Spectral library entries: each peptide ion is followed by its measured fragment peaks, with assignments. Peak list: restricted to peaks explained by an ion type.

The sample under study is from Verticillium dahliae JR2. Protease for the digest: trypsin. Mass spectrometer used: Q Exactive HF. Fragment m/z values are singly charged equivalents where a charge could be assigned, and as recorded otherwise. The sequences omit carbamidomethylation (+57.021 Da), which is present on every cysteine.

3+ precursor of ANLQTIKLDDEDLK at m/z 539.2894
129.102 93 y_1-H2O
130.086 22 y_1-NH3
147.113 46 y_1
158.092 13 a_2
169.061 39 b_2-NH3
186.087 100 b_2
187.144 31 internal TI-CO
200.140 27 internal NL-CO
201.123 14 internal LD-CO
212.103 10 internal QT-H2O
215.139 7 internal TI
228.134 9 internal NL
229.118 3 internal LD
230.113 6 internal QT
242.151 18 internal LQ
242.186 14 y_2-H2O
260.197 99 y_2
282.144 10 b_3-NH3
299.171 32 b_3
325.188 12 internal LQT-H2O
343.198 11 internal LQT
357.211 3 y_3-H2O
360.103 7 internal DDE
375.224 10 y_3
410.201 3 b_4-NH3
472.242 3 internal KLDD
475.131 4 internal DDED
504.266 20 y_4
619.295 18 y_5
715.893 15 y_12++
716.306 19 y_6-H2O
734.318 35 y_6
829.394 13 y_7-H2O
847.404 62 y_7
975.500 60 y_8
1088.583 11 y_9
1189.631 13 y_10
1317.693 10 y_11
Estimated confidence: very strong

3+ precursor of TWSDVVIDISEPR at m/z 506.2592
159.092 22 imm(W)
175.119 19 y_1
183.112 5 internal IS-H2O
185.165 14 internal VI-CO
201.124 31 internal IS
213.160 5 internal VI
229.118 17 internal ID
255.146 25 y_2-NH3
260.139 16 a_2
272.172 100 y_2
288.135 24 b_2
302.136 12 internal SDV
389.148 4 internal WSD
472.183 10 b_4-H2O
488.248 94 y_4
490.189 21 b_4
561.268 14 a_5
571.251 33 b_5-H2O
589.262 29 b_5
601.329 57 y_5
670.318 12 b_6-H2O
688.330 11 b_6
716.357 91 y_6
829.441 35 y_7
Estimated confidence: very strong

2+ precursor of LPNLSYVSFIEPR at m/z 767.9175
120.081 2 imm(F)
136.076 4 imm(Y)
175.119 6 y_1
183.149 18 a_2
184.108 6 internal PN-CO
200.139 9 internal NL-CO
211.144 14 b_2
212.103 51 internal PN
228.135 7 internal NL
255.145 9 y_2-NH3
272.172 68 y_2
297.191 7 a_3
307.176 5 b_3-H2O
308.161 2 b_3-NH3
325.187 57 b_3
401.216 9 y_3
410.277 17 a_4
412.220 8 internal PNLS
438.271 11 b_4
497.310 2 a_5
514.302 6 y_4
525.299 4 b_5
575.282 4 internal PNLSY
661.367 13 y_5
670.354 2 b_6-H2O
674.348 5 internal PNLSYV
688.365 1 b_6
748.399 50 y_6
847.467 45 y_7
1010.530 49 y_8
1079.555 2 y_9-H2O
1097.563 100 y_9
1210.647 28 y_10
1324.686 42 y_11
1403.730 4 y_12-H2O
1421.741 19 y_12
Estimated confidence: very strong